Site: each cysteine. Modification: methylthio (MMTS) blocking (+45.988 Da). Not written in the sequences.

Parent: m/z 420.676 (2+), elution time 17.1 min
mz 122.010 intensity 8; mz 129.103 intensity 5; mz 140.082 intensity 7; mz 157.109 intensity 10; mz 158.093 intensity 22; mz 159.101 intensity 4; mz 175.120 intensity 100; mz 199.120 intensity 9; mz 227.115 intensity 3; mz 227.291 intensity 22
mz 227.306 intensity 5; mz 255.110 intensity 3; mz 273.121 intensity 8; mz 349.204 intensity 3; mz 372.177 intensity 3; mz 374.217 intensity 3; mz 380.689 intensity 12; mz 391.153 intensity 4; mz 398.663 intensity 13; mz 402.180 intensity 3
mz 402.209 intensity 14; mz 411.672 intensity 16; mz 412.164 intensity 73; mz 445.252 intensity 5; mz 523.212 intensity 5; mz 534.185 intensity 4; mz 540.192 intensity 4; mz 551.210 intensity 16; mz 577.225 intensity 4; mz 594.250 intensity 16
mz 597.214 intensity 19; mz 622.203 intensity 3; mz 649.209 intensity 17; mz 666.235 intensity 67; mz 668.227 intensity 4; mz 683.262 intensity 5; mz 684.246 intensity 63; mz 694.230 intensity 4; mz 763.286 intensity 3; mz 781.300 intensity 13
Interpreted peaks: 175.120 y(1) +R, 540.192 y(4) +TCD, 597.214 y(5) +G, 684.246 y(6) +S, 402.209 b(4), 551.210 b(5) +C, 666.235 b(6) +D, 157.109 y(1)-H2O, 158.093 y(1)-NH3, 273.121 y(2)-NH3, 227.115 b(2)-NH3, 534.185 b(5)-NH3, 649.209 b(6)-NH3, 374.217 a(4), 523.212 a(5), 411.672 precursor-H2O++, 412.164 precursor-NH3++
Best match: RSGTCDR 99%
PTMs: only the fixed ones
Molecular formula: C29H53N13O12S2
Cleavages seen: 6 of 6
Observed mass: 839.337 Da

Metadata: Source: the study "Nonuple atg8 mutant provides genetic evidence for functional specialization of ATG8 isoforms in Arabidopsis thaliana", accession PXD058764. Sample source (organism): Arabidopsis thaliana. Recorded for this sample: strain: Col-0; material: seedlings, 7-day-old; extract: streptavidin pull-down of biotinylated proteins, on-bead trypsin digest. Digestion enzyme: trypsin. Instrument used: Orbitrap Exploris 480. Fragmentation used: HCD.